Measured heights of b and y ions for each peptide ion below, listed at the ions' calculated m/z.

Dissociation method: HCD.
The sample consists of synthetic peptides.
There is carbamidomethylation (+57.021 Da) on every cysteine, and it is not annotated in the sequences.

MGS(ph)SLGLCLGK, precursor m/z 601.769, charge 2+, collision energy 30
147.113 <7> (y1)
189.069 <14> (b2)
204.134 <24> (y2)
317.218 <14> (y3)
356.068 <7> (b3)
380.723 <2> (y7(2+))
477.249 <31> (y4)
590.333 <10> (y5)
647.354 <100> (y6)
760.439 <26> (y7)
847.471 <17> (y8)
1014.469 <7> (y9)
1071.490 <11> (y10)

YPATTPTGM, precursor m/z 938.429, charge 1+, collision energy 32
150.058 <9> (y1)
207.080 <4> (y2)
261.123 <35> (b2)
308.127 <16> (y3)
332.160 <21> (b3)
405.180 <100> (y4)
433.208 <14> (b4)
506.228 <22> (y5)
534.256 <18> (b5)
631.309 <3> (b6)
775.365 <10> (y8)

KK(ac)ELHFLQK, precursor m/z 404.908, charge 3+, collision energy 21
147.113 <33> (y1)
275.171 <5> (y2)
336.695 <29> (y5(2+))
339.700 <70> (b5(2+))
388.255 <28> (y3)
393.237 <94> (y6(2+))
413.235 <38> (b6(2+))
428.250 <28> (b3)
469.777 <46> (b7(2+))
533.806 <43> (b8(2+))
535.324 <96> (y4)
541.334 <24> (b4)
542.811 <100> (y8(2+))
678.393 <18> (b5)
938.546 <4> (b7)

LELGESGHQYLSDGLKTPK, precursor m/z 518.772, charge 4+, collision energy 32
147.113 <8> (y1)
215.143 <100> (y6(3+))
243.134 <62> (b2)
244.166 <21> (y2)
322.211 <16> (y6(2+))
345.213 <14> (y3)
379.724 <2> (y7(2+))
423.240 <6> (y8(2+))
473.308 <7> (y4)
481.925 <1> (y13(3+))
510.935 <11> (y14(3+))
542.282 <2> (b5)
553.949 <2> (y15(3+))
572.957 <31> (y16(3+))
586.392 <2> (y5)
610.651 <22> (y17(3+))
643.414 <15> (y6)
686.336 <2> (b7)
693.872 <6> (y12(2+))
722.383 <10> (y13(2+))
758.441 <13> (y7)
765.899 <31> (y14(2+))
830.420 <16> (y15(2+))
845.473 <34> (y8)
858.931 <72> (y16(2+))
915.473 <2> (y17(2+))
958.557 <8> (y9)
1121.620 <7> (y10)
1249.679 <5> (y11)

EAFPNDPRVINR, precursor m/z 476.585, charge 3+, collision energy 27
201.087 <5> (b2)
377.738 <100> (y6(2+))
492.273 <5> (y8(2+))
540.799 <62> (y9(2+))
614.333 <13> (y10(2+))
649.852 <2> (y11(2+))

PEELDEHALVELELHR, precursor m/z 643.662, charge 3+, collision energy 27
175.119 <18> (y1)
227.103 <36> (b2)
312.178 <4> (y2)
356.145 <13> (b3)
425.262 <5> (y3)
425.682 <47> (b7(2+))
461.201 <74> (b8(2+))
504.795 <4> (y8(2+))
517.743 <61> (b9(2+))
540.314 <4> (y9(2+))
554.305 <14> (y4)
567.277 <24> (b10(2+))
584.256 <13> (b5)
608.844 <4> (y10(2+))
631.799 <29> (b11(2+))
667.389 <29> (y5)
673.365 <20> (y11(2+))
713.299 <5> (b6)
730.878 <17> (y12(2+))
787.420 <30> (y13(2+))
796.431 <53> (y6)
809.404 <11> (b14(2+))
850.358 <5> (b7)
851.942 <100> (y14(2+))
895.500 <42> (y7)
916.463 <89> (y15(2+))
1008.584 <33> (y8)
1034.479 <9> (b9)
1079.621 <16> (y9)

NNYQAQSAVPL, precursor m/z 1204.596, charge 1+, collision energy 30
229.093 <78> (b2)
229.155 <14> (y2)
392.156 <100> (b3)
520.215 <49> (b4)
591.252 <86> (b5)
719.311 <23> (b6)
806.343 <16> (b7)
877.380 <16> (b8)

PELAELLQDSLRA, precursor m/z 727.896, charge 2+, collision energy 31
227.103 <100> (b2)
246.156 <4> (y2)
340.187 <60> (b3)
359.240 <3> (y3)
411.224 <22> (b4)
446.272 <18> (y4)
540.266 <25> (b5)
561.299 <20> (y5)
653.350 <22> (b6)
679.370 <2> (y12(2+))
683.372 <7> (b12(2+))
689.358 <45> (y6)
766.435 <7> (b7)
802.442 <58> (y7)
915.526 <46> (y8)
1009.520 <3> (b9)
1044.568 <45> (y9)
1115.605 <55> (y10)
1209.636 <2> (b11)
1228.690 <50> (y11)
1357.732 <13> (y12)